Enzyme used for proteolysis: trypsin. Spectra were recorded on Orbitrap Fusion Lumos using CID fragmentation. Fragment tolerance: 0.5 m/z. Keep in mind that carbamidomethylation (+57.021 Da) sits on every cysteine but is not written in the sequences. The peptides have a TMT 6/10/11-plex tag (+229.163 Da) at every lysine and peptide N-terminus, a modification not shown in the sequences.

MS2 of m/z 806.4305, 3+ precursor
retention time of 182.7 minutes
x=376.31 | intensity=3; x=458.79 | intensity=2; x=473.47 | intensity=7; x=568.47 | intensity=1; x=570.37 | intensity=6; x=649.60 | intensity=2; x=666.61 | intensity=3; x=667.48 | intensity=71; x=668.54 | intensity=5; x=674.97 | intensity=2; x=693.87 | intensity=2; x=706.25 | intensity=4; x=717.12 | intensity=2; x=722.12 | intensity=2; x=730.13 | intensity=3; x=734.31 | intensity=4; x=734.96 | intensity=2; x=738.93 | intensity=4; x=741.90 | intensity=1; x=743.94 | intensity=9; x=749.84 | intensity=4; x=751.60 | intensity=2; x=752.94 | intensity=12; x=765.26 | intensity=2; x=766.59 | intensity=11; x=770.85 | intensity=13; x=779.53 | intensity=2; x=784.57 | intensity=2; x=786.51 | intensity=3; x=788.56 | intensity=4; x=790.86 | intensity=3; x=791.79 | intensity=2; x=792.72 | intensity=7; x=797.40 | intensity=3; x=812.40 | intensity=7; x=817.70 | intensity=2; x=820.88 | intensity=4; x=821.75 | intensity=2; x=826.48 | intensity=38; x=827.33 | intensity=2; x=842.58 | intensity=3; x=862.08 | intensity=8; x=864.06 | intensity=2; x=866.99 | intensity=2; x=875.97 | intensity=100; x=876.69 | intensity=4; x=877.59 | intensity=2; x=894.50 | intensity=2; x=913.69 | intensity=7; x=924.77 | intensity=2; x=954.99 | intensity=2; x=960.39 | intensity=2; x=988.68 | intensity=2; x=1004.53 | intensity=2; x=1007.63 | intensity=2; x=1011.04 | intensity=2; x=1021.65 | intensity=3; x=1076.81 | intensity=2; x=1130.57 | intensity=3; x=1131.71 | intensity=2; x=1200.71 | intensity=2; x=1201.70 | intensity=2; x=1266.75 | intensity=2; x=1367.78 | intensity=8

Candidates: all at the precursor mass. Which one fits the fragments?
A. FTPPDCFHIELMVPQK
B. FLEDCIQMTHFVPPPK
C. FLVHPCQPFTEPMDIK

B, i.e. FLEDCIQMTHFVPPPK. Matched b and y ions per candidate: 2 for A, 18 for B and 4 for C.

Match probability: 0.99
Ions assigned: 875.97 b12^2+, 667.48 y4, 826.48 b11^2+, 752.94 b10^2+, 766.59 y5, 743.94 b10-H2O^2+, 1367.78 b9, 473.47 y2, 913.69 y6, 570.37 y3, 668.54 y4 M+1, 734.31 b4, 706.25 y10^2+, 842.58 y12^2+, 376.31 y1